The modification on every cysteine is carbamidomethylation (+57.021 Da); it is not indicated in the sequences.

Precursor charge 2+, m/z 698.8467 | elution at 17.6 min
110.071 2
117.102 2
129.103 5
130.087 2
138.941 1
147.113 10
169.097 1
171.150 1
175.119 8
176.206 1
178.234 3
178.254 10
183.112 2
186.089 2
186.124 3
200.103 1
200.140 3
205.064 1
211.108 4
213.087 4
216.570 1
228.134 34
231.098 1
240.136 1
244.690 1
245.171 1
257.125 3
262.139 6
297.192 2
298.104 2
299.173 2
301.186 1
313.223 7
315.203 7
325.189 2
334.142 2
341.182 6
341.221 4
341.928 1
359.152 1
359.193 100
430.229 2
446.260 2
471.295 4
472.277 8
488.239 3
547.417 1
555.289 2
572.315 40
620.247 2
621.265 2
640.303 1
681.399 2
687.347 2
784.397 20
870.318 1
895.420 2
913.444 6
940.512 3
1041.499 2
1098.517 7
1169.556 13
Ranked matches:
1. VQAGQEPDPATGAR - near certain
Modifications: none; Chemical formula: C57H93N19O22; Theoretical neutral mass: 1395.6743 Da; Precursor error: +3.3 ppm; Share of listed intensity explained: 39%; Bonds covered: 8 of 13; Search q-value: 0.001; Residues the ladder does not order: V1-Q2, P9-A13
Assignments: 175.119 y1; 200.140 a2; 211.108 b2-NH3; 228.134 b2; 257.125 int. QAG; 299.173 b3; 555.289 y6-NH3; 572.315 y6; 640.303 y13-H2O²⁺; 687.347 y7; 784.397 y8; 895.420 y9-H2O; 913.444 y9; 1041.499 y10; 1098.517 y11; 1169.556 y12

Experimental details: organism=Moorella thermoacetica ATCC 39073. Experimental condition: strain: ATCC 39073. Cleavage enzyme: trypsin. These are HCD spectra acquired on Orbitrap Fusion Lumos.